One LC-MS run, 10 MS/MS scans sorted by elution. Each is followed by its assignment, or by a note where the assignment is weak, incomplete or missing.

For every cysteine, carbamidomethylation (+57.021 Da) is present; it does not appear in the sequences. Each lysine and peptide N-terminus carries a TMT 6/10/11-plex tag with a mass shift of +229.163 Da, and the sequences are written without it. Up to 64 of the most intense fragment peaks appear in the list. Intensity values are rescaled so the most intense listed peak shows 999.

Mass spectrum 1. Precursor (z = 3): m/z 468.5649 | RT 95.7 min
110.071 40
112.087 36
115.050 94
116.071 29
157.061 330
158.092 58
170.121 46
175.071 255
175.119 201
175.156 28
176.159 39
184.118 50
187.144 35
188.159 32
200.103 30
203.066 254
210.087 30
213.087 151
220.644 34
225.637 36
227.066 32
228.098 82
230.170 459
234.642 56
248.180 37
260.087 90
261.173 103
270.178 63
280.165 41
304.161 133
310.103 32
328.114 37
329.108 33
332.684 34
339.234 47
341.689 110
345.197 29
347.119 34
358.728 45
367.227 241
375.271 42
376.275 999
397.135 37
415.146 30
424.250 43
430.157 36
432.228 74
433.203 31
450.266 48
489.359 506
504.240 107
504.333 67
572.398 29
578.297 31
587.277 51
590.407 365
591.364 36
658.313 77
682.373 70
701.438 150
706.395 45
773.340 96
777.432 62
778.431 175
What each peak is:
m/z 175.119: y(1) +R
m/z 304.161: y(2) +E
m/z 433.203: y(3) +E
m/z 504.240: y(4) +A
m/z 367.227: b(1) +H
m/z 184.118: b(1)^2
m/z 234.642: b(2)^2 +T
m/z 682.373: b(4) +VD
m/z 341.689: b(4)^2
m/z 158.092: y(1)-17
m/z 587.277: y(5)-64
m/z 658.313: y(6)-64
m/z 773.340: y(7)-64
m/z 450.266: b(2)-18
m/z 225.637: b(2)-18^2
m/z 332.684: b(4)-18^2
m/z 339.234: a(1)
m/z 110.071: imm H
m/z 112.087: imm R-17
m/z 230.170: intact tag
Call: HTVDAM(+15.99)AEER - 90%
Mass error: +1.1 ppm
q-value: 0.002
Organism: Chlamydomonas reinhardtii
Stretches of unproven order: V3-D4, A5-M6

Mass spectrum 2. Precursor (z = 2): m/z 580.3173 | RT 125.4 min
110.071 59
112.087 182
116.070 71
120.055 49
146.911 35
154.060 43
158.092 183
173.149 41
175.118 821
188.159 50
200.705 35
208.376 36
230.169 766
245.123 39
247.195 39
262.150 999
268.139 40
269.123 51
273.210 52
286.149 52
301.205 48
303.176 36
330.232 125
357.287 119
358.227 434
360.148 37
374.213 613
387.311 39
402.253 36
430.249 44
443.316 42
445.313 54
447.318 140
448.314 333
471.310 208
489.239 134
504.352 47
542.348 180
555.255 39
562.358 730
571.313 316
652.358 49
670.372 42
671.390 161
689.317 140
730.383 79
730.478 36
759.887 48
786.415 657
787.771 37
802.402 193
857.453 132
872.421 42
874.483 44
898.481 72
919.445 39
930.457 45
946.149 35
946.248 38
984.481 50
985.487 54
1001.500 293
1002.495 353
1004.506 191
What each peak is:
m/z 175.118: y(1) +R
m/z 303.176: y(2) +Q
m/z 374.213: y(3) +A
m/z 489.239: y(4) +D
m/z 245.123: y(4)^2
m/z 689.317: y(6) +AE
m/z 802.402: y(7) +I
m/z 358.227: b(1) +Q
m/z 471.310: b(2) +I
m/z 542.348: b(3) +A
m/z 671.390: b(4) +E
m/z 786.415: b(5) +D
m/z 857.453: b(6) +A
m/z 158.092: y(1)-17
m/z 286.149: y(2)-17
m/z 330.232: a(1)
m/z 443.316: a(2)
m/z 571.313: p-18^2
m/z 112.087: imm R-17
m/z 230.169: intact tag
Call: QIAEDAQR - 95%
Mass error: +0.4 ppm
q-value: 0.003
Organism: Chlamydomonas reinhardtii
Stretches of unproven order: none

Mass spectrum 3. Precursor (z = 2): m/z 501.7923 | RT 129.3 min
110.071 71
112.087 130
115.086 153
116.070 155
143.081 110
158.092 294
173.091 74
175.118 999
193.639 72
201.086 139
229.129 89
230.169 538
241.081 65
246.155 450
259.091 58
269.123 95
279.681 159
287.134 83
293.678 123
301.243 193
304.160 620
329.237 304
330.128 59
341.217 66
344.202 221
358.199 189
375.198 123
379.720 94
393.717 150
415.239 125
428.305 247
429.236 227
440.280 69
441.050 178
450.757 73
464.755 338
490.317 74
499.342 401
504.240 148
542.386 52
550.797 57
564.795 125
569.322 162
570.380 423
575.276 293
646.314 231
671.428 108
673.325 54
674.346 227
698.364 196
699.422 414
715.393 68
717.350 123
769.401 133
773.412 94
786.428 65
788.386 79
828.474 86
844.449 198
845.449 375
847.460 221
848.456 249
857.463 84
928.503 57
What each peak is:
m/z 175.118: y(1) +R
m/z 304.160: y(2) +E
m/z 504.240: y(4) +AE
m/z 575.276: y(5) +A
m/z 674.346: y(6) +V
m/z 329.237: b(1) +V
m/z 428.305: b(2) +V
m/z 499.342: b(3) +A
m/z 570.380: b(4) +A
m/z 699.422: b(5) +E
m/z 158.092: y(1)-17
m/z 287.134: y(2)-17
m/z 301.243: a(1)
m/z 542.386: a(4)
m/z 671.428: a(5)
m/z 330.128: internal AEE
m/z 112.087: imm R-17
m/z 230.169: intact tag
Call: VVAAEER - 90%
Mass error: -0.8 ppm
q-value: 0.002
Organism: Chlamydomonas reinhardtii
Stretches of unproven order: none

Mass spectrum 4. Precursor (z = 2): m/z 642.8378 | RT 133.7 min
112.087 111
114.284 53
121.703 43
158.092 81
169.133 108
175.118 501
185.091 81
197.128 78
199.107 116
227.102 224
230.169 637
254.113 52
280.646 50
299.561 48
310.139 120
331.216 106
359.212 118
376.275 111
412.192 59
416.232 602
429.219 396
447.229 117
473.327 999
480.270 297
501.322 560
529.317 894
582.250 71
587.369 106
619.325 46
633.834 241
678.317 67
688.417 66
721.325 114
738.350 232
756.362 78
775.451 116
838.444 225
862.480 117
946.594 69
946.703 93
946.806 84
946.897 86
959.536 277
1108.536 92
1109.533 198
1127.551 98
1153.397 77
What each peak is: no ion series assigned
Call: no reliable match

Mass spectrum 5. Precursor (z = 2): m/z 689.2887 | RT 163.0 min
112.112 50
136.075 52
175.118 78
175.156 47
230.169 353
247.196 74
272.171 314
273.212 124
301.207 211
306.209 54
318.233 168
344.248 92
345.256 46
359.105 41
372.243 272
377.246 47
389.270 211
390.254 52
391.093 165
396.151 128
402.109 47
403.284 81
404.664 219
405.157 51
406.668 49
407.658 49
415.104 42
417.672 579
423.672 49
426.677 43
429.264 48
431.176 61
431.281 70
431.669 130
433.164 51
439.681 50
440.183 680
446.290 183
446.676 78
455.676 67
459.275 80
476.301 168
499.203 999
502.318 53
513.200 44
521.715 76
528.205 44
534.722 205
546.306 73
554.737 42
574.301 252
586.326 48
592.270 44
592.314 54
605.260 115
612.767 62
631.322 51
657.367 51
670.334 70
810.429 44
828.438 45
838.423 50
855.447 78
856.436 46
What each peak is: no ion series assigned
Call: no reliable match

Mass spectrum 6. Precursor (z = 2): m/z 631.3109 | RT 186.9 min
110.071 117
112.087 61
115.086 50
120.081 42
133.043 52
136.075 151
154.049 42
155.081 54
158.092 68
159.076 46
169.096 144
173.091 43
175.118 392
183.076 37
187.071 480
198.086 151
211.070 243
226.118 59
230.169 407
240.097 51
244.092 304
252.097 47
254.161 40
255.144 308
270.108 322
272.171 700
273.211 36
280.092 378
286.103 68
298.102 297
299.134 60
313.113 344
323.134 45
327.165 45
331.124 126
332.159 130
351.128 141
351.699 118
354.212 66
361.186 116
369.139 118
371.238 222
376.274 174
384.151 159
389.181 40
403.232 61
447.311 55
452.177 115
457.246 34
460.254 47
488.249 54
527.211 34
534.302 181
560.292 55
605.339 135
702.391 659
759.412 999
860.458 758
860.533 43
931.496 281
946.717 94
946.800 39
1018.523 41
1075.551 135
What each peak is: no ion series assigned
Call: no confident match

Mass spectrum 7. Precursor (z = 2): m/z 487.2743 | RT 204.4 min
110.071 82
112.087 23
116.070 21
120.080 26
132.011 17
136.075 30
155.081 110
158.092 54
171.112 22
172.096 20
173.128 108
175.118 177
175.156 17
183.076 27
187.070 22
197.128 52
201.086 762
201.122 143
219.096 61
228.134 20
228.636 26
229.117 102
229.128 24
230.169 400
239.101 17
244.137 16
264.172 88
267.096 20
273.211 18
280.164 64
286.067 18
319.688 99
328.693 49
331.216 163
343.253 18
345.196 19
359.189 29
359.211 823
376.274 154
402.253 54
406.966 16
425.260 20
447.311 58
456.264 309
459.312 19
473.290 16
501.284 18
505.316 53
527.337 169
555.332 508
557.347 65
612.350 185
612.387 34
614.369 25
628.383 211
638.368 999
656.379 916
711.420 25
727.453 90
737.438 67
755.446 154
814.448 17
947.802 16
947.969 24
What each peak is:
m/z 219.096: y(2) +EA
m/z 359.211: b(1) +E
m/z 456.264: b(2) +P
m/z 555.332: b(3) +V
m/z 656.379: b(4) +T
m/z 755.446: b(5) +V
m/z 201.086: y(2)-18
m/z 638.368: b(4)-18
m/z 737.438: b(5)-18
m/z 331.216: a(1)
m/z 527.337: a(3)
m/z 628.383: a(4)
m/z 727.453: a(5)
m/z 173.128: internal VT-28
m/z 197.128: internal PV
m/z 201.122: internal VT
m/z 229.117: internal VE
m/z 230.169: intact tag
Call: EPVTVEA - 50%

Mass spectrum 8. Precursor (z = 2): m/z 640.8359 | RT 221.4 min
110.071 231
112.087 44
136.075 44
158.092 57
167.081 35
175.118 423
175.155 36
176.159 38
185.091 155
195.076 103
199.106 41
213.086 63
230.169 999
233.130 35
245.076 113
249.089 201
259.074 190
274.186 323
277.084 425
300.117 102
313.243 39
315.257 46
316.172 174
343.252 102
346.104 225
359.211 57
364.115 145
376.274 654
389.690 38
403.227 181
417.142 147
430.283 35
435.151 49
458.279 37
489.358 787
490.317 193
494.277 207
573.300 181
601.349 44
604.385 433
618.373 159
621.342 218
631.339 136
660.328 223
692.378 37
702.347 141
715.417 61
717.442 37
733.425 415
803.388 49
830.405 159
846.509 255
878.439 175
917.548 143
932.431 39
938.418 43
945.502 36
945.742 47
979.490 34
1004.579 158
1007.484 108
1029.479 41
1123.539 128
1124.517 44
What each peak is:
m/z 175.118: y(1) +R
m/z 274.186: y(2) +V
m/z 403.227: y(3) +E
m/z 660.328: y(6) +AAD
m/z 938.418: y(8) +YD
m/z 343.252: b(1) +L
m/z 621.342: b(3) +YD
m/z 692.378: b(4) +A
m/z 878.439: b(6) +AD
m/z 1007.484: b(7) +E
m/z 158.092: y(1)-17
m/z 315.257: a(1)
m/z 979.490: a(7)
m/z 112.087: imm R-17
m/z 136.075: imm Y
m/z 230.169: intact tag
Call: LYDAADEVR - 75%

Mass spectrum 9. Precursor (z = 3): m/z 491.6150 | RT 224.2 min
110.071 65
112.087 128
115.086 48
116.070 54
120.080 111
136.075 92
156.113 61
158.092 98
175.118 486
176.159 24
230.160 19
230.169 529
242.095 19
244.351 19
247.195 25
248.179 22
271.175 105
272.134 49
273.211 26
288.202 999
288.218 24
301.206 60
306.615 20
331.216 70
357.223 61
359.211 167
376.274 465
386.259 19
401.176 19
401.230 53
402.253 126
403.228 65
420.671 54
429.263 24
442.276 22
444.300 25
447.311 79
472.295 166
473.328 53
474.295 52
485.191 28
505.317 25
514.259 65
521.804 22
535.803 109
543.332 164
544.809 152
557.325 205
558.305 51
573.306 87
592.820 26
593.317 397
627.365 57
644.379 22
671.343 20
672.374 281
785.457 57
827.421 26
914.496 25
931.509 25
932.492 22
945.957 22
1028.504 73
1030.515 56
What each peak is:
m/z 175.118: y(1) +R
m/z 288.202: y(2) +I
m/z 403.228: y(3) +D
m/z 401.230: y(6)^2 +IER
m/z 359.211: b(1) +E
m/z 472.295: b(2) +L
m/z 543.332: b(3) +A
m/z 672.374: b(4) +E
m/z 785.457: b(5) +I
m/z 914.496: b(6) +E
m/z 535.803: b(7)^2 +R
m/z 593.317: b(8)^2 +D
m/z 158.092: y(1)-17
m/z 271.175: y(2)-17
m/z 671.343: y(5)-17
m/z 331.216: a(1)
m/z 444.300: a(2)
m/z 644.379: a(4)
m/z 272.134: internal RD
m/z 401.176: internal ERD
m/z 514.259: internal IERD
m/z 112.087: imm R-17
m/z 230.169: intact tag
Call: ELAEIERDIR - 99%
Mass error: +2.3 ppm
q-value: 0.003
Organism: Chlamydomonas reinhardtii
Stretches of unproven order: none

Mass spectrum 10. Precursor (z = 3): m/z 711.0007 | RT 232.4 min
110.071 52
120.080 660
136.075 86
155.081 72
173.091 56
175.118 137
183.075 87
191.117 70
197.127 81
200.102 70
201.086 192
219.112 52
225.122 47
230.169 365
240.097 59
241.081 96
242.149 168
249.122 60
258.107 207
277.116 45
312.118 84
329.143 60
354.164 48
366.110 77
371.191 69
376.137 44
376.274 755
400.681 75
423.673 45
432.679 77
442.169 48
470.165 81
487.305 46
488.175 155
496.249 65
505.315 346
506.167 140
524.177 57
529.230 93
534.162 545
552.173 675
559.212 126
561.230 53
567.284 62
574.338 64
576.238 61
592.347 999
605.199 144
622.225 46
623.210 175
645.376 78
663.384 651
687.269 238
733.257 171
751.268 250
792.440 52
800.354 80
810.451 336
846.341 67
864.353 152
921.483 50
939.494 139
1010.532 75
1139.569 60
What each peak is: no ion series assigned
Call: no confident match

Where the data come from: Species: Chlamydomonas reinhardtii. Recorded for this sample: method: TMT 6-plex, Q Exactive Plus. The sample was digested using trypsin. Peptide fragmentation: HCD.